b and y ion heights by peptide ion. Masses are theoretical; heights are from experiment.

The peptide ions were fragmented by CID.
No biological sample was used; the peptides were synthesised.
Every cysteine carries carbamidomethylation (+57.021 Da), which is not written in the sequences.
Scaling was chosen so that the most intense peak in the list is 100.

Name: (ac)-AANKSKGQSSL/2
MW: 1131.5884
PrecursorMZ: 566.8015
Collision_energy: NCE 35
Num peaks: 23
185.09 4 b2
219.13 7 y2
299.14 6 b3
306.17 10 y3
414.22 4 b8 2+
417.74 8 y8 2+
427.23 8 b4
434.22 2 y4
457.74 8 b9 2+
474.76 39 y9 2+
491.25 9 y5
501.25 27 b10 2+
510.28 100 y10 2+
514.26 13 b5
619.34 15 y6
642.36 18 b6
699.38 6 b7
706.37 68 y7
827.44 22 b8
834.47 19 y8
914.47 6 b9
948.51 8 y9
1019.55 2 y10

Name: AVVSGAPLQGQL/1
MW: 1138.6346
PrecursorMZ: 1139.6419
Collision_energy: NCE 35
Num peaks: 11
445.24 2 y4
485.27 5 b6
655.38 100 y6
695.41 7 b8
726.41 6 y7
783.44 10 y8
823.47 22 b9
870.47 25 y9
880.49 10 b10
969.54 18 y10
1008.55 38 b11

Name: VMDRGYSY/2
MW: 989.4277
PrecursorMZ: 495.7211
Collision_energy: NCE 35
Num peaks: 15
182.08 48 y1
231.12 16 b2
269.11 62 y2
346.14 6 b3
361.67 1 b6 2+
405.18 7 b7 2+
432.18 2 y3
446.19 8 y7 2+
502.24 5 b4
559.27 5 b5
645.30 8 y5
722.33 100 b6
760.33 93 y6
809.36 99 b7
891.37 18 y7

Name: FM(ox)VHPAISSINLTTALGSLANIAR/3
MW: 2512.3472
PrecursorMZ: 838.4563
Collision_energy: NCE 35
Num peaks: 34
246.16 4 y2
359.24 5 y3
473.28 45 y4
543.82 3 y11 2+
544.32 56 y5
607.31 2 b11 2+
650.88 1 y13 2+
657.40 18 y6
663.85 6 b12 2+
699.33 4 b6
714.37 7 b13 2+
744.44 33 y7
764.45 3 y15 2+
800.41 24 b15 2+
801.46 100 y8
807.96 2 y16 2+
812.41 6 b7
856.96 30 b16 2+
885.47 28 b17 2+
914.54 29 y9
928.98 13 b18 2+
985.58 43 y10
986.48 20 b9
992.07 2 y20 2+
1021.04 58 b20 2+
1060.59 2 y21 2+
1078.06 14 b21 2+
1086.63 6 y11
1099.56 2 b10
1134.61 37 b22 2+
1170.12 29 b23 2+
1187.67 3 y12
1213.60 1 b11
1326.69 2 b12

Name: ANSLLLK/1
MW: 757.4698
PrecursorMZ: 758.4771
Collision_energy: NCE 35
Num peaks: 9
260.20 21 y2
273.12 18 b3
373.28 61 y3
386.20 37 b4
486.36 25 y4
499.29 100 b5
573.40 48 y5
612.37 51 b6
687.44 7 y6

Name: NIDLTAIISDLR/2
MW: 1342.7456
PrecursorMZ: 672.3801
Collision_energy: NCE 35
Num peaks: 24
228.13 16 b2
288.20 13 y2
343.16 26 b3
358.72 3 y6 2+
394.24 2 y7 2+
403.23 51 y3
444.76 3 y8 2+
456.25 20 b4
490.26 100 y4
557.29 24 b5
558.82 7 y10 2+
603.35 91 y5
615.36 7 y11 2+
628.33 34 b6
716.43 72 y6
741.41 61 b7
787.47 64 y7
854.50 64 b8
888.51 56 y8
941.53 33 b9
1001.60 19 y9
1056.56 6 b10
1116.63 70 y10
1169.64 6 b11

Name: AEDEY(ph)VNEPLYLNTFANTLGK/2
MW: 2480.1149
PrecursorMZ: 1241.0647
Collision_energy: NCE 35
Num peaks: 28
418.27 3 y4
445.16 1 b4
532.31 4 y5
603.35 8 y6
688.19 8 b5
750.41 7 y7
787.25 8 b6
847.94 1 y15 2+
851.46 9 y8
897.48 1 y16 2+
901.30 6 b7
965.51 30 y9
1018.99 1 y17 2+
1030.34 32 b8
1078.59 37 y10
1127.39 2 b9
1205.55 3 y20 2+
1354.74 2 y12
1403.54 12 b11
1451.79 100 y13
1516.62 9 b12
1580.83 12 y14
1630.67 2 b13
1694.87 19 y15
1731.71 1 b14
1793.94 7 y16
1878.78 2 b15
1949.82 2 b16

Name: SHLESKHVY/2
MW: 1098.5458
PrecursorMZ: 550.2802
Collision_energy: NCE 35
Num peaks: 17
182.08 5 y1
225.10 25 b2
281.15 5 y2
338.18 17 b3
410.21 4 b7 2+
418.21 15 y3
438.23 1 y7 2+
459.74 100 b8 2+
467.22 10 b4
506.76 8 y8 2+
554.26 2 b5
633.34 7 y5
682.35 10 b6
762.38 15 y6
819.41 1 b7
875.46 28 y7
918.48 3 b8

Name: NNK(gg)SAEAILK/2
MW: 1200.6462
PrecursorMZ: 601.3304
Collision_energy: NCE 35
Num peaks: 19
229.09 4 b2
260.20 21 y2
373.28 8 y3
444.32 22 y4
471.23 32 b3
471.74 5 b8 2+
487.29 28 y8 2+
528.28 2 b9 2+
544.31 89 y9 2+
558.26 6 b4
573.36 24 y5
629.30 2 b5
644.40 28 y6
731.43 100 y7
758.34 7 b6
829.38 4 b7
942.46 17 b8
973.57 25 y8
1055.55 13 b9

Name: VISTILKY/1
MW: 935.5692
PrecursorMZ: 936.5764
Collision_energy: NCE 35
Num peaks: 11
300.19 3 b3
310.18 17 y2
401.24 35 b4
423.26 31 y3
514.32 100 b5
536.34 10 y4
627.41 58 b6
637.39 11 y5
724.42 38 y6
755.50 32 b7
837.51 3 y7